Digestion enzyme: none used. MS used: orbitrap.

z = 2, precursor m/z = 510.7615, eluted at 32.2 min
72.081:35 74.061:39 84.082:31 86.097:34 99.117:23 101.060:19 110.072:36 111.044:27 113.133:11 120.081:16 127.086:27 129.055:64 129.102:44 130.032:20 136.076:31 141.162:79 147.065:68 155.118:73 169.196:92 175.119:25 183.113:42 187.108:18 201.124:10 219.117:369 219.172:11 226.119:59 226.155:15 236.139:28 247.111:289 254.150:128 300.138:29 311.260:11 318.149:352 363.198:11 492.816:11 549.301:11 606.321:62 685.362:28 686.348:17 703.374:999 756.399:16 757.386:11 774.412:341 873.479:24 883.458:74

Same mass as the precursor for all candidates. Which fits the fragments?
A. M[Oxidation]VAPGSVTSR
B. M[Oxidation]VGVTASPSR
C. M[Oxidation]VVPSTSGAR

Which one? A, M[Oxidation]VAPGSVTSR. Number of matched b and y ions: 9 for A, 4 for B and 4 for C.

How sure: 0.99
Annotation: 703.374 y7, 219.117 a2, 318.149 b3, 774.412 y8, 247.111 b2, 254.150 b3-64, 606.321 y6, 226.119 APG internal, 183.113 b2-64, 74.061 immonium T, 72.081 immonium V, 300.138 b3-18, 685.362 y7-18, 175.119 y1, 873.479 y9, 187.108 SV internal, 686.348 y7-17, 756.399 y8-18, 757.386 y8-17, 549.301 y5, 363.198 y3, 201.124 VT internal